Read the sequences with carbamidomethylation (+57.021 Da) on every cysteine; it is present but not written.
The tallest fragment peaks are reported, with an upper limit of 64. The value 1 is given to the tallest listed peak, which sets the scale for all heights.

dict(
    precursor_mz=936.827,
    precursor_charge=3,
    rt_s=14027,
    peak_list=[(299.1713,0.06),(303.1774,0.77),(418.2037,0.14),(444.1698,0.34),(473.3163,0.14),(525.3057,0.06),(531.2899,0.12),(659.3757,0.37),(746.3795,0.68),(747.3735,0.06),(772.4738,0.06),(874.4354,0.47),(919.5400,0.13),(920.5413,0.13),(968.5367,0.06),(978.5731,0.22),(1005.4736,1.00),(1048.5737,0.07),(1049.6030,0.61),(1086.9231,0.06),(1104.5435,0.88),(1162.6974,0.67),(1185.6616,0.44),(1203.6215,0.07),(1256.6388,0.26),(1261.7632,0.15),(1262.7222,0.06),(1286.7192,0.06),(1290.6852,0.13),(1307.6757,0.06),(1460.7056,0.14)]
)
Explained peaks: 299.1713 (b3); 303.1774 (y2); 418.2037 (y3); 444.1698 (int VDND); 525.3057 (b10^2+); 531.2899 (y4); 746.3795 (y6); 874.4354 (y7); 978.5731 (b9); 1005.4736 (y8); 1049.6030 (b10); 1104.5435 (y9); 1162.6974 (b11); 1203.6215 (y10); 1261.7632 (b12)
What it could be:
  AVQPLDRVVAIVDNDVVMQSQLDQR - 0.70
  AVQPIDRVVAIVDNDVVMQSQLDQR - 0.25
Observed mass: 2807.459 Da

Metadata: Species sampled: Pseudomonas putida KT2440. Recorded for this sample: strain: PaW85 (KT2440 isogenic); material: whole cells; genotype: truA deletion; medium: M9 glucose + casamino acids; time: mid-log phase. Protease for the digest: trypsin. The peptides were measured on LTQ Orbitrap XL.